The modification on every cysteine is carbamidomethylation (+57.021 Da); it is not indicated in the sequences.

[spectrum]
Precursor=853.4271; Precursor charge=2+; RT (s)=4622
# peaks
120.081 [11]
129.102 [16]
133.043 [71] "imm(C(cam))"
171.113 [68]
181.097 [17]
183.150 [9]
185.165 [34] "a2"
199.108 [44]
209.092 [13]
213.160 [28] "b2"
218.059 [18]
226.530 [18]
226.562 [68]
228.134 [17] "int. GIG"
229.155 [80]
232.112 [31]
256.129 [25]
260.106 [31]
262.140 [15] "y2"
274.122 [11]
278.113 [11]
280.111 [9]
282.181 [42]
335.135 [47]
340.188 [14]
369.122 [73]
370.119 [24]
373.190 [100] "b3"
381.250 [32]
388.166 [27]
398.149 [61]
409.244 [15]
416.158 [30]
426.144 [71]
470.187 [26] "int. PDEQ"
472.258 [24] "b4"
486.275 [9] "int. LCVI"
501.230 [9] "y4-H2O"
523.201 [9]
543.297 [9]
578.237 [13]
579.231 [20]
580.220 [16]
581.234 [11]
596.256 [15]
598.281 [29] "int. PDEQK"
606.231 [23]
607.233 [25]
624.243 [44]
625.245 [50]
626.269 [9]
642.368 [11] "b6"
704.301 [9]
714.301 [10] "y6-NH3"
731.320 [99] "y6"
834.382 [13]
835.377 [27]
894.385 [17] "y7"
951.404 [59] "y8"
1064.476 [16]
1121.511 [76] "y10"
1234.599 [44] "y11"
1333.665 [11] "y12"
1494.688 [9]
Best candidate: VLCVIGIGYPDEQKD - 99%
PTMs: only the fixed ones | Chemical formula: C75H120N18O25S | Monoisotopic mass: 1704.8393 Da | Error: +0.2 ppm | Intensity explained: 36% | Taxon: Fervidobacterium changbaicum

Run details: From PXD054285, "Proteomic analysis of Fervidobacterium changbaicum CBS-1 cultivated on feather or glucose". The sample was obtained from Fervidobacterium changbaicum. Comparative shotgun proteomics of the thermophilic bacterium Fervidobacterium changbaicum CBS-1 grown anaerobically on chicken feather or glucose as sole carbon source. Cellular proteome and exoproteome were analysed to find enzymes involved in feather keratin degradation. Sample conditions: strain: CBS-1; genome: CP026721. Proteolytic enzyme: trypsin. Source instrument: Orbitrap Exploris 480.